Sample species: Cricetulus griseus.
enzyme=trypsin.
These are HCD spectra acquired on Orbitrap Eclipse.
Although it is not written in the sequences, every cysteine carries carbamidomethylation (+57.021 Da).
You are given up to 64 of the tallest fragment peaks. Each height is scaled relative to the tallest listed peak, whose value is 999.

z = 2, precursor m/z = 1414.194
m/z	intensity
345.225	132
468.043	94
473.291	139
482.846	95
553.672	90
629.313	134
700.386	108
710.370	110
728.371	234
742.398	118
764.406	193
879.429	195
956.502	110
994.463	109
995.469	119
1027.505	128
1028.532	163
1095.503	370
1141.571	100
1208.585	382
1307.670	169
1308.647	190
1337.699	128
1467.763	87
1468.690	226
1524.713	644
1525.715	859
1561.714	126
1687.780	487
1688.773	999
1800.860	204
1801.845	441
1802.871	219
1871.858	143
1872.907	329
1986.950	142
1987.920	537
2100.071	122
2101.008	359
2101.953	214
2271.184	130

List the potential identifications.
VTDIEGLLDALYGCVLTDDQYQAVR
Chance of being right: 99%
Alternative assignments: none in contention

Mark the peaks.
345.225 y3+, 473.291 y4+, 764.406 y6+, 879.429 y7+, 994.463 y8+, 1095.503 y9+, 1208.585 y10+, 1307.670 y11+, 1524.713 y13+, 1687.780 y14+, 1800.860 y15+, 1986.950 y17+, 728.371 b7+, 956.502 b9+, 710.370 b7-H2O+, 700.386 a7+, 995.469 y8+ isotope, 1525.715 y13+ isotope